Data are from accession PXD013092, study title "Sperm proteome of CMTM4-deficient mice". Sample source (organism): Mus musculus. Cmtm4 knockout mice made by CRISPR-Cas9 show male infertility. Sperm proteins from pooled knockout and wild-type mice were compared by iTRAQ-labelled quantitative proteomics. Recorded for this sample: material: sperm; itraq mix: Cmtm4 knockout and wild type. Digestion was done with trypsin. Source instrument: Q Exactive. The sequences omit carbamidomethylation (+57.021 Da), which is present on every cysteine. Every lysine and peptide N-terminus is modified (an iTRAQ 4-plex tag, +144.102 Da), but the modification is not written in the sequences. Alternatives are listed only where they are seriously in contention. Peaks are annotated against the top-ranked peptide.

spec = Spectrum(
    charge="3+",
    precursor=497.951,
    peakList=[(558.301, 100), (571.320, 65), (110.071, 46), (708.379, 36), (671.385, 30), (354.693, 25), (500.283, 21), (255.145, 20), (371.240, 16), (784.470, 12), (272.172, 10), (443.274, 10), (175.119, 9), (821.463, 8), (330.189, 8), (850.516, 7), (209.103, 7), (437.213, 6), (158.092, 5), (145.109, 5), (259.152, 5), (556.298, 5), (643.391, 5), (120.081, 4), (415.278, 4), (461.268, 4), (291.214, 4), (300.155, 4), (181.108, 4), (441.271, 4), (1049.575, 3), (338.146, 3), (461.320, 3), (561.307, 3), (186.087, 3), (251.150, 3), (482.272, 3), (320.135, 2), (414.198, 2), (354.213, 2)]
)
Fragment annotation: 175.12 y1, 272.17 y2, 371.24 y3, 500.28 y4, 571.32 y5, 708.38 y6, 354.69 y6 2+, 821.46 y7, 1049.58 y9, 259.15 b1, 330.19 b2, 443.27 b3, 558.30 b4, 671.39 b5, 784.47 b6, 461.27 b7 2+, 561.31 b9 2+, 158.09 y1-NH3, 255.15 y2-NH3, 354.21 y3-NH3, 482.27 y4-H2O, 415.28 a3, 643.39 a5, 181.11 int. HA-CO, 209.10 int. HA, 251.15 int. LH, 300.16 int. ALD, 320.14 int. HAE-H2O, 338.15 int. HAE, 437.21 int. HAEV, 110.07 immonium H, 145.11 intact tag
First choice: NALDILHAEVPR - very strong, 99%
Modified residues: only the fixed ones | Elemental formula: C63[13C]3H110N19[15N]O19 | Intensity explained: 94% | Bonds covered: 11 of 11 | Source protein: Phospholipase B1, membrane-associated (Plb1, Q3TTY0) | Protein's organism: Mus musculus | Residues whose order the peaks leave open: none